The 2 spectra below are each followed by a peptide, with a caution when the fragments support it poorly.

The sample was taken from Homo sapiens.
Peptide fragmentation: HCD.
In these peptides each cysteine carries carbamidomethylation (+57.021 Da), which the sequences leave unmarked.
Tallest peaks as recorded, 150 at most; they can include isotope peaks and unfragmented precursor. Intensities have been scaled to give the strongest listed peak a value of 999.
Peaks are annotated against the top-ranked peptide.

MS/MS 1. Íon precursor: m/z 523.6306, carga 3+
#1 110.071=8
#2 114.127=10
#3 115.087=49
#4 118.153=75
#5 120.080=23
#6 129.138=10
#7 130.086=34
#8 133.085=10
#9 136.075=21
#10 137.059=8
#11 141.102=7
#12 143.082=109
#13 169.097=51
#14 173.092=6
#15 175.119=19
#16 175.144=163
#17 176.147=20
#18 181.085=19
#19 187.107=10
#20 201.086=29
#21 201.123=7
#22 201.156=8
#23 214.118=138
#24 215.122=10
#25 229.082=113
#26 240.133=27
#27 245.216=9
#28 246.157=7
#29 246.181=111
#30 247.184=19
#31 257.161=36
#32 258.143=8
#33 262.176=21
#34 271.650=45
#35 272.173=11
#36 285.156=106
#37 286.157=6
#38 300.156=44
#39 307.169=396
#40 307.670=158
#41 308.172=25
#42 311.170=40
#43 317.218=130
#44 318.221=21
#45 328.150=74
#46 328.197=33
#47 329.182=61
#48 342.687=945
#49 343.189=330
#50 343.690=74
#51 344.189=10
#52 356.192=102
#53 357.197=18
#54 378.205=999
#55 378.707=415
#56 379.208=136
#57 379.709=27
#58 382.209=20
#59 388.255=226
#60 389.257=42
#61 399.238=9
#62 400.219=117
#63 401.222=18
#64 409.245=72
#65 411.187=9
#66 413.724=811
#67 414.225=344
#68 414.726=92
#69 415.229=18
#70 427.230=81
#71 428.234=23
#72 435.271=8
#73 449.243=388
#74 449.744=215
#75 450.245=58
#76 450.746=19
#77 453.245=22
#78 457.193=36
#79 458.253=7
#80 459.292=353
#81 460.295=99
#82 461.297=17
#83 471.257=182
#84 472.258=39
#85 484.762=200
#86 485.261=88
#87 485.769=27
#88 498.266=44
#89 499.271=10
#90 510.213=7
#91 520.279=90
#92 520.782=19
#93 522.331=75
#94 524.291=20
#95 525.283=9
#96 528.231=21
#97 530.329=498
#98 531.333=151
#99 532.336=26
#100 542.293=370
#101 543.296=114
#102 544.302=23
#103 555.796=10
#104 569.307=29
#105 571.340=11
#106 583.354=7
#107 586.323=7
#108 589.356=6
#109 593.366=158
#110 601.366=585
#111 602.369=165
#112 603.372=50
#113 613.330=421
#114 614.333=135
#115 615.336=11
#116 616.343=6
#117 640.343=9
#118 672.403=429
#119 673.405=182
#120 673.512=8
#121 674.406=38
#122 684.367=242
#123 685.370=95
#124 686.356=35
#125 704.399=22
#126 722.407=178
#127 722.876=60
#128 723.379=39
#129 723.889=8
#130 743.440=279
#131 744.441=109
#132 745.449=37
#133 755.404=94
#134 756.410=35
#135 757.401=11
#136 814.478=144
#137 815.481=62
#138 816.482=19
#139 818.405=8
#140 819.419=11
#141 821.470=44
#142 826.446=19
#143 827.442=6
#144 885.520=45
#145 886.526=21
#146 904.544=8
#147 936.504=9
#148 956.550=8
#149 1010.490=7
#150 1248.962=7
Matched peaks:
- y1, 175.119
- y7, 672.403
- y8, 743.440
- y9, 814.478
- y11, 956.550
- b4-NH3, 525.283
- y7 isotope, 673.405
- y7 2nd isotope, 674.406
- y8 isotope, 744.441
- y8 2nd isotope, 745.449
- y9 isotope, 815.481
- y9 2nd isotope, 816.482
Top candidate: [Carbamyl]-RRSVAAAAAAAAARGR
Chance of being right: 0.50
Competing matches: KEAEKPAVPETAGIK at M+1 0.10

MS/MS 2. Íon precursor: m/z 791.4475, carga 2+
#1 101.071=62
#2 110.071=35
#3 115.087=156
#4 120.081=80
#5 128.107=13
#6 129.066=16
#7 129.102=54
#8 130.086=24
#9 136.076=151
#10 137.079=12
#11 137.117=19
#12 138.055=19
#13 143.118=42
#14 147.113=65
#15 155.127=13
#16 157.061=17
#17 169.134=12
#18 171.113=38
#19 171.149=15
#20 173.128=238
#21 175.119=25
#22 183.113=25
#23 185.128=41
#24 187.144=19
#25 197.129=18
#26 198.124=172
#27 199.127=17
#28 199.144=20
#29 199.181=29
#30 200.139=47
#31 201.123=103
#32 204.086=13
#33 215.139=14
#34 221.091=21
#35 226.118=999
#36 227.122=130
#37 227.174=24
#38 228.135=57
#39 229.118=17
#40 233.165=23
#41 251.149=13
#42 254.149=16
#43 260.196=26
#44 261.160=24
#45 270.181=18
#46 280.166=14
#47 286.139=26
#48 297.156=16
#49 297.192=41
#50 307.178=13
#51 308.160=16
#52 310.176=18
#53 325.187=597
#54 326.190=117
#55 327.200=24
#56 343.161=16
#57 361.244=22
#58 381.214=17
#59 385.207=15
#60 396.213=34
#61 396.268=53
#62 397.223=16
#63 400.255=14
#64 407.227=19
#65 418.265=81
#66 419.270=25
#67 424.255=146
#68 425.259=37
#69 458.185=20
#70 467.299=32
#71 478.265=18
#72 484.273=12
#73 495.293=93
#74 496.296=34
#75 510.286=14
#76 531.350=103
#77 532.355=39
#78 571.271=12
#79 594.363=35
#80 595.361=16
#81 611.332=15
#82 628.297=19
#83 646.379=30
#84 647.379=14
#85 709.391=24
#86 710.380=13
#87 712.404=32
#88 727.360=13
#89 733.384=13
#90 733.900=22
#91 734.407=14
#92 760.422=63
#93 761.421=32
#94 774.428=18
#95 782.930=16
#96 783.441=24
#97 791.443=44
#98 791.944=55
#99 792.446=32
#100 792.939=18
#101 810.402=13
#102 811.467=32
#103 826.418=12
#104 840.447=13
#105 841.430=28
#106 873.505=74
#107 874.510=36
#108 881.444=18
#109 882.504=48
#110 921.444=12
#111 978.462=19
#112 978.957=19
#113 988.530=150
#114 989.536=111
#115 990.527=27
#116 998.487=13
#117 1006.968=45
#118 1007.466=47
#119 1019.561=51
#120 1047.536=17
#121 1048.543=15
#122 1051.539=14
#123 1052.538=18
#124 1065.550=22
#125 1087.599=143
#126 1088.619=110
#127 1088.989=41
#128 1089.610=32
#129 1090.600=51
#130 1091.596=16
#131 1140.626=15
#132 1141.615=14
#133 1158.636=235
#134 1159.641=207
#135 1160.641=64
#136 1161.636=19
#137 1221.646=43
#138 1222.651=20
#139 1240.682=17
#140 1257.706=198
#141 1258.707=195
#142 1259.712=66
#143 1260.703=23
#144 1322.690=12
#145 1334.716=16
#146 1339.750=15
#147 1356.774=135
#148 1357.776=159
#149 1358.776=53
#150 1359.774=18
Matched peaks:
- y1, 147.113
- y2, 260.196
- y3, 361.244
- y4, 418.265
- y5, 531.350
- y6, 646.379
- y7, 760.422
- y8, 873.505
- y9, 988.530
- y10, 1087.599
- y11, 1158.636
- y12, 1257.706
- y13, 1356.774
- b2, 226.118
- b3, 325.187
- b4, 424.255
- b5, 495.293
- b6, 594.363
- b7, 709.391
- b10, 1051.539
- b12, 1221.646
- b13, 1322.690
- y1-H2O, 129.102
- y1-NH3, 130.086
- y4-H2O, 400.255
- y11-H2O, 1140.626
- y11-NH3, 1141.615
- y12-NH3, 1240.682
- y13-NH3, 1339.750
- b3-H2O, 307.178
- b3-NH3, 308.160
- b4-NH3, 407.227
- b5-NH3, 478.265
- a2, 198.124
- a3, 297.192
- a5, 467.299
- precursor-NH3++, 782.930
- precursor++, 791.443
- int. VA-CO, 143.118
- int. VA, 171.113
- int. VV-CO, 171.149
- int. TI-CO, 187.144
- int. TI-H2O, 197.129
- int. VV, 199.144
- int. QV-CO, 200.139
- int. DI-CO, 201.123
- int. TI, 215.139
- int. QV, 228.135
- int. DI, 229.118
- int. VVA, 270.181
- int. AVD, 286.139
- int. QVV, 327.200
- int. DIN, 343.161
- int. VAVD, 385.207
- int. DIND, 458.185
- Imm-Q, 101.071
- a2 isotope, 199.127
- b2 isotope, 227.122
- b3 isotope, 326.190
- y4 isotope, 419.270
- b4 isotope, 425.259
- b5 isotope, 496.296
- y5 isotope, 532.355
- y6 isotope, 647.379
- y7 isotope, 761.421
- precursor++ isotope, 791.944
- precursor++ 2nd isotope, 792.446
- y8 isotope, 874.510
- y9 isotope, 989.536
- b10 isotope, 1052.538
- y11 isotope, 1159.641
- y11 2nd isotope, 1160.641
- y11 3rd isotope, 1161.636
- b12 isotope, 1222.651
- y12 isotope, 1258.707
- y12 2nd isotope, 1259.712
- y13 isotope, 1357.776
- y13 2nd isotope, 1358.776
- y13 3rd isotope, 1359.774
Top candidate: PQVVAVDINDLGTIK
Chance of being right: 0.99